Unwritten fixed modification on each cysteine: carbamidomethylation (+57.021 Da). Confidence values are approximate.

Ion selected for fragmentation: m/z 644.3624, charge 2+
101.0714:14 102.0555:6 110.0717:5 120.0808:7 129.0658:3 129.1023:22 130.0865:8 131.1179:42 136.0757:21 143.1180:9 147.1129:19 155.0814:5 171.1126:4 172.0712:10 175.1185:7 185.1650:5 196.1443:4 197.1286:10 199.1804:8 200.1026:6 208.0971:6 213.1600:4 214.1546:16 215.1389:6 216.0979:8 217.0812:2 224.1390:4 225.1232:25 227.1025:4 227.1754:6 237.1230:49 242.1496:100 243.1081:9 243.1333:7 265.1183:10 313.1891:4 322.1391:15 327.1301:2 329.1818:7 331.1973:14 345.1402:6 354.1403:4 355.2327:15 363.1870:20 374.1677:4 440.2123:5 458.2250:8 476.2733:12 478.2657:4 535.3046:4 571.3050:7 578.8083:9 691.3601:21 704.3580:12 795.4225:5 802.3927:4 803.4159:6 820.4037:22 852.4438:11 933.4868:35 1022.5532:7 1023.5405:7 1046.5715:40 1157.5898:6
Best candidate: IQILESQISEK (confident)
Modifications: none | Theoretical neutral mass: 1286.7082 Da | Intensity explained: 58% | Bonds covered: 7 of 10 | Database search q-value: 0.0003 | Neutral mass: 1286.710 Da | Order not shown by the fragments: I1-Q2, S6-Q7, S9-E10
Peak identities:
* 242.1496 = b2
* 1046.5715 = y9
* 933.4868 = y8
* 225.1232 = b2-NH3
* 820.4037 = y7
* 129.1023 = y1-H2O
* 691.3601 = y6
* 363.1870 = y3
* 147.1129 = y1
* 214.1546 = a2
* 355.2327 = b3
* 101.0714 = Q immonium
* 476.2733 = y4
* 578.8083 = y10-H2O 2+
* 130.0865 = y1-NH3
* 199.1804 = int. IL-CO
* 458.2250 = int. LESQ
* 216.0979 = int. SQ
* 329.1818 = int. SQI
* 243.1333 = int. LE
* 227.1754 = int. IL
* 102.0555 = E immonium
* 345.1402 = int. ESQ
* 215.1389 = int. LE-CO
* 795.4225 = b7-NH3
* 224.1390 = b2-H2O
* 802.3927 = y7-H2O
* 327.1301 = int. ESQ-H2O
* 217.0812 = int. ES

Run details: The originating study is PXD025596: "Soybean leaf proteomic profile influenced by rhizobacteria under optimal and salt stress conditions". The sample material stems from Glycine max. The sample: material: leaf; setting: growth chamber, vermiculite; time: 28 days after planting. The sample was digested using trypsin. Instrument: Q Exactive HF.